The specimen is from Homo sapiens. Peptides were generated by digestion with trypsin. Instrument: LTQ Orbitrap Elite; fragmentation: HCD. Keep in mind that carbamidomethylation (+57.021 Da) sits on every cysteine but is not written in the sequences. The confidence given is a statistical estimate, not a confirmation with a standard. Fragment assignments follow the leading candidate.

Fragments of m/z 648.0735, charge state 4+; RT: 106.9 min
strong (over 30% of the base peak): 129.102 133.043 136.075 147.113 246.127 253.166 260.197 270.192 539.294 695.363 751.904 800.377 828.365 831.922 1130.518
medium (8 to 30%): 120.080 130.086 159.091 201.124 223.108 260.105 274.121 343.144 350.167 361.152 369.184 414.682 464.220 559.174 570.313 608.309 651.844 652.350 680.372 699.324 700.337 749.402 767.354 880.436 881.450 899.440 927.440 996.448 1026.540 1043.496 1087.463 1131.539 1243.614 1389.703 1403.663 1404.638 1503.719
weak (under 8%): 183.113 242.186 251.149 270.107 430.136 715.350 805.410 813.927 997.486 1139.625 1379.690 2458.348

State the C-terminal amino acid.
Lysine [K].

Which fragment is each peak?
147.11 -> y1 +K | 260.20 -> y2 +L | 1026.54 -> y8 | 1139.63 -> y9 +L | 570.31 -> y9++ | 651.84 -> y10++ +Y | 1389.70 -> y11 +S | 695.36 -> y11++ | 751.90 -> y12++ +I | 831.92 -> y13++ +C | 881.45 -> y14++ +V | 270.19 -> b2 +LR | 539.29 -> b5 +PGD | 699.32 -> b6 +C | 350.17 -> b6++ | 828.37 -> b7 +E | 414.68 -> b7++ | 927.44 -> b8 +V | 464.22 -> b8++ | 1087.46 -> b9 +C | 129.10 -> y1-H2O | 130.09 -> y1-NH3 | 242.19 -> y2-H2O | 253.17 -> b2-NH3 | 800.38 -> a7 | 899.44 -> a8 | 183.11 -> int(IS-H2O) | 201.12 -> int(IS) | 246.13 -> int(CI-CO) | 260.11 -> int(VC) | 270.11 -> int(PGD) | 274.12 -> int(CI) | 343.14 -> int(CIS-H2O) | 361.15 -> int(CIS) | 430.14 -> int(PGDC) | 120.08 -> immonium F | 133.04 -> immonium C(cam) | 136.08 -> immonium Y | 652.35 -> y10++ isotope

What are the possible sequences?
LRPGDCEVCISYLGRFYQDLK
Confidence: 0.99
Next best: none

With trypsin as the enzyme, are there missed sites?
1, after R15.

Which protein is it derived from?
Mesencephalic astrocyte-derived neurotrophic factor (MANF, P55145), residues 25 to 45.